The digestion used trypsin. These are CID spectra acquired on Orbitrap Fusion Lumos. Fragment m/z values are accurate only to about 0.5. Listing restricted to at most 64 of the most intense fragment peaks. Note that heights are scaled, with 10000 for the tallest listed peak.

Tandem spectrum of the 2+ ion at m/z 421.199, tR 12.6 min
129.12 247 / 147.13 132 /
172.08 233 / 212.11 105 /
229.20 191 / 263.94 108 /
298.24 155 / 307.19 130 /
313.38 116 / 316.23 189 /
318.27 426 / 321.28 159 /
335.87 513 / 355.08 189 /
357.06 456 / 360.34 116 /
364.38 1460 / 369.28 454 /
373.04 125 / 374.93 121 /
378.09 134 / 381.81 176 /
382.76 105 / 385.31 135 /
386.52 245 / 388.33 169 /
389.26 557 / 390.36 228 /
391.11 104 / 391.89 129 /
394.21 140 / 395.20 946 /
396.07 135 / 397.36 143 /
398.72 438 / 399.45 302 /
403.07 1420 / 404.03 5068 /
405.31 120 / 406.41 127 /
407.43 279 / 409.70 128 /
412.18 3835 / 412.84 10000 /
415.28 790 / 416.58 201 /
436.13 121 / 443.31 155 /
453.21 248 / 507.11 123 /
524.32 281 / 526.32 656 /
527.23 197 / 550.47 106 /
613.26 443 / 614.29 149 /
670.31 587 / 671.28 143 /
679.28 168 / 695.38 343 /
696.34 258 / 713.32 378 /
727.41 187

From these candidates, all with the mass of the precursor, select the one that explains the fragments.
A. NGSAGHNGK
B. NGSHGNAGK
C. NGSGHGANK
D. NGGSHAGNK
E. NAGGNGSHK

D - NGGSHAGNK. Matched fragment ions of the b and y series: 9 for A, 10 for B, 12 for C, 17 for D and 4 for E.

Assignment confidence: 0.99
Marked peaks:
318.27,y3
389.26,y4
526.32,y5
613.26,y6
670.31,y7
335.87,y7²⁺
364.38,y8²⁺
172.08,b2
453.21,b5
524.32,b6
695.38,b8
129.12,y1-H2O
412.18,parent-H2O²⁺
527.23,y5 iso1
614.29,y6 iso1
671.28,y7 iso1